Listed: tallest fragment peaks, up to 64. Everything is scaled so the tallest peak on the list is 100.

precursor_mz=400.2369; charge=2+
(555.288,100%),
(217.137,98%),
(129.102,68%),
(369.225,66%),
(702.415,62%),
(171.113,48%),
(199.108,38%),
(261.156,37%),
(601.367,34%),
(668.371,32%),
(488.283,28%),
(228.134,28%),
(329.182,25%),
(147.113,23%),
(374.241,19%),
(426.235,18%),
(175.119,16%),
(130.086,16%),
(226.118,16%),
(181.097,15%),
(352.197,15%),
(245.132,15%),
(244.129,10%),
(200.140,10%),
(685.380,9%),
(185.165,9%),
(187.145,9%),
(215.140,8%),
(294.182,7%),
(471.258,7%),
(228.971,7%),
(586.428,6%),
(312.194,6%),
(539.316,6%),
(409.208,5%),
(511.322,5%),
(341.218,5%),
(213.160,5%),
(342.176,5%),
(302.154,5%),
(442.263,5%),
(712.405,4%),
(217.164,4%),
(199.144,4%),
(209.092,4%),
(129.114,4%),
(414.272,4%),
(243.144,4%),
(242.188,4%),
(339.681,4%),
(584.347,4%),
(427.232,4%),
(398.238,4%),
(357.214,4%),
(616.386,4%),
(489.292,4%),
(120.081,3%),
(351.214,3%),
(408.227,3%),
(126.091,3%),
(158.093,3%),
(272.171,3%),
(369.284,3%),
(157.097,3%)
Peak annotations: 147.113 y1+ +K, 261.156 y2+ +N, 374.241 y3+ +L, 488.283 y4+ +N, 601.367 y5+ +I, 702.415 y6+ +T, 199.108 b2+ +PT, 312.194 b3+ +I, 426.235 b4+ +N, 539.316 b5+ +L, 129.102 y1-H2O+, 130.086 y1-NH3+, 243.144 y2-H2O+, 244.129 y2-NH3+, 357.214 y3-NH3+, 471.258 y4-NH3+, 181.097 b2-H2O+, 294.182 b3-H2O+, 408.227 b4-H2O+, 409.208 b4-NH3+, 171.113 a2+, 398.238 a4+, 511.322 a5+, 329.182 int(TIN), 341.218 int(INL), 342.176 int(NLN), 442.263 int(TINL)
Top hit: PTINLNK
Confidence in the match: near certain, 99%
Also possible: none
Modified residues: none; Molecular formula: C35H62N10O11; Monoisotopic mass: 798.4600 Da; Precursor mass error: -0.9 ppm; Order not fixed by the main ion series: none

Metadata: The protease used was trypsin. Run on Orbitrap Exploris 480, fragmented with HCD.